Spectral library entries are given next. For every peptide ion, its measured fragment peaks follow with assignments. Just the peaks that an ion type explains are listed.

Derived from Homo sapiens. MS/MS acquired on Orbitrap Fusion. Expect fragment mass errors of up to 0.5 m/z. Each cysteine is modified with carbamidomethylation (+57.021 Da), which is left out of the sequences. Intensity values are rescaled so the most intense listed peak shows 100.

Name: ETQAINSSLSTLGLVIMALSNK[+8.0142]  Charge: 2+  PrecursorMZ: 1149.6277
341.13 100 b3-H2O
356.19 46 y3
359.06 39 b3
412.13 59 b4-H2O
430.17 50 b4
540.29 70 y5
543.20 42 b5
671.23 77 y6
784.42 55 y7
883.46 49 y8
1053.61 76 y10
1267.70 45 y12
1354.75 52 y13
1355.70 46 y13 13C
Posterior probability: 99%

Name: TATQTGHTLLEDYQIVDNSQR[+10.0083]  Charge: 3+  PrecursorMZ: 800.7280
157.04 69 y2++
173.13 21 b2
185.17 75 y1
256.09 17 b3-H2O
315.14 20 y5++
514.28 51 y4
615.38 19 y10-H2O++
629.23 51 y5
630.18 26 y5 13C
635.30 22 b12++
728.34 100 y6
841.42 61 y7
842.39 42 y7 13C
911.42 30 b9
912.35 18 b9 13C
952.43 21 y8-NH3
969.42 28 y8
970.45 19 y8 13C
1268.54 26 b12
Posterior probability: 99%

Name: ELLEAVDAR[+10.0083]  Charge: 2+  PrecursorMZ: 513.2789
102.07 10 a1
167.03 5 y1-H2O
185.09 18 y1
215.12 90 a2
225.11 11 b2-H2O
238.14 5 y2-H2O
243.12 50 b2
256.16 100 y2
338.17 9 b3-H2O
353.16 5 y3-H2O
371.16 18 y3
470.19 15 y4
541.31 52 y5
542.26 16 y5 13C
652.30 17 y6-H2O
670.29 62 y6
671.30 21 y6 13C
783.41 43 y7
784.37 20 y7 13C
Posterior probability: 99%

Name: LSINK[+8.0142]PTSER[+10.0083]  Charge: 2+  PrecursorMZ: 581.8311
173.09 20 a2
185.08 16 y1
201.10 18 b2
296.21 10 b3-H2O or y2-H2O
368.18 6 y6++
425.29 10 y7++ or b8++
481.65 8 y8++
525.47 22 y9++
572.69 9 prec-H2O++
599.28 100 y5
600.33 27 y5 13C
735.38 22 y6
736.33 6 y6 13C
849.39 43 y7
850.37 14 y7 13C
962.45 10 y8
1049.46 6 y9
Posterior probability: 99%

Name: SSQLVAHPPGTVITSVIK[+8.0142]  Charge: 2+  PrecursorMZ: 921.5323
155.12 20 y1
268.18 19 y2
303.11 19 b3
416.22 24 b4
515.28 17 b5
560.49 16 y11++
586.30 17 b6
695.36 22 a7
723.40 30 b7
724.43 15 b7 13C
1022.58 17 y10
1119.62 100 y11
1120.61 67 y11 13C
1174.54 19 b12
1175.56 15 b12 13C
1256.67 15 y12
1327.67 15 y13
Posterior probability: 99%

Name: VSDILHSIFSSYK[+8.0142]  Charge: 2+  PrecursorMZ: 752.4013
136.11 66 immonium Y
155.11 40 y1
159.03 24 a2
284.07 31 b3-H2O
302.08 96 b3
318.15 26 y2
377.16 55 y6++ or b7++
387.20 50 a4 or y3-H2O
405.17 22 y3
415.20 33 b4
488.67 33 y8++
492.30 27 y4
545.44 17 y9++
639.31 32 y5
703.03 33 y12++
743.38 16 prec-H2O++
839.38 82 y7
840.40 28 y7 13C
958.42 17 y8-H2O
976.44 100 y8
977.45 56 y8 13C
1089.52 53 y9
1090.53 28 y9 13C
Posterior probability: 99%